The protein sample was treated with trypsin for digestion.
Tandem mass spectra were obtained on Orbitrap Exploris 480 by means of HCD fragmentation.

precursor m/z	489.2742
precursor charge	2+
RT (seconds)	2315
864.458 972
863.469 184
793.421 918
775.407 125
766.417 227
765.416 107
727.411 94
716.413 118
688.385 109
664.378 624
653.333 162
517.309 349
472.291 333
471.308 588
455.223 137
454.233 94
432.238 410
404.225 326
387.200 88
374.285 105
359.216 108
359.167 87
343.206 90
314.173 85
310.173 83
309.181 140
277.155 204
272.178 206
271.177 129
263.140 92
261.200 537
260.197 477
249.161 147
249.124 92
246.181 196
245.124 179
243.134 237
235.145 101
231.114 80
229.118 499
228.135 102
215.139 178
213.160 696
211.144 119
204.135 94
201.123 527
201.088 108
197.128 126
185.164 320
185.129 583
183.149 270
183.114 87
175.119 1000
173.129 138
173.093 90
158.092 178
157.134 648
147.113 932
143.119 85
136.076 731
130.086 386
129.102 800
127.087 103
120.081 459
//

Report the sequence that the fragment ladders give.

Precursor (2+) at m/z 489.2742: neutral mass 976.534 Da.

y ions in order from the C-terminus, measured from water plus a proton (19.018):
y1 175.119: +156.101 = R
y3 404.225: +229.106 = perhaps Q + T (order unknown)
y4 517.309: +113.084 = L/I
y5 664.378: +147.069 = F
y6 793.421: +129.043 = E
y7 864.458: +71.037 = A
From the last y ion up to MH+: 113.08 = L/I

Here is the b series, read from the N-terminus and starting from a proton (1.007):
b2 185.129: +184.122 = perhaps A + L/I (order unknown)
b3 314.173: +129.044 = E

Reading, N- to C-terminus: LAEFL[229.106 Da]R (unresolved stretches are given as masses). Each L may be isoleucine.

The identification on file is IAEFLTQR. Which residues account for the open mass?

229.106: TQ, 229.106 by calculation
Whole peptide: calculated 976.534 Da, measured 976.534.

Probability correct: 0.99
Annotation: {"175.119": "y1", "404.225": "y3", "517.309": "y4", "664.378": "y5", "793.421": "y6", "864.458": "y7", "185.129": "b2", "314.173": "b3", "158.092": "y1-NH3", "387.200": "y3-NH3", "775.407": "y6-H2O", "157.134": "a2", "120.081": "Imm-F"}